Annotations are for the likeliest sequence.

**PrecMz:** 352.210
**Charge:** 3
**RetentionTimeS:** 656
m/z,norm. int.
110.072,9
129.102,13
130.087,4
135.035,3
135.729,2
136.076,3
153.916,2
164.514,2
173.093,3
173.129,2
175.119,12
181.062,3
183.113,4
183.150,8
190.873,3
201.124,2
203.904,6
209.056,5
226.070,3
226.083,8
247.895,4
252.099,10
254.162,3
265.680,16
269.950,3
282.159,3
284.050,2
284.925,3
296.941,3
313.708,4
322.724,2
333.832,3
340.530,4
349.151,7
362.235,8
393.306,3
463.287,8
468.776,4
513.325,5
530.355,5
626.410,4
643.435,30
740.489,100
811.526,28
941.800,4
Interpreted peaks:
y1: 175.119
y4: 530.355
y4++: 265.680
y5: 643.435
y6: 740.489
y7: 811.526
y8++: 463.287
y4-NH3: 513.325
y5-NH3: 626.410
y5-NH3++: 313.708
y6-NH3++: 362.235
b2-H2O: 226.083
Rank 1: ENAPLAKRR
P(correct): 99%
Chemical formula: C44H79N17O13; Bond coverage: 6 of 8; Organism: Homo sapiens

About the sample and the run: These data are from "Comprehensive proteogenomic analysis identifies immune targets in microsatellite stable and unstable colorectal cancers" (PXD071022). Species sampled: Homo sapiens. Conditions of this sample: material: primary tumor tissue (colon); clinical group: colorectal adenocarcinoma; extract: HLA class I peptides (W6/32 immunoprecipitation). Enzyme: none (no digestion step). Acquisition was done on Orbitrap Ascend.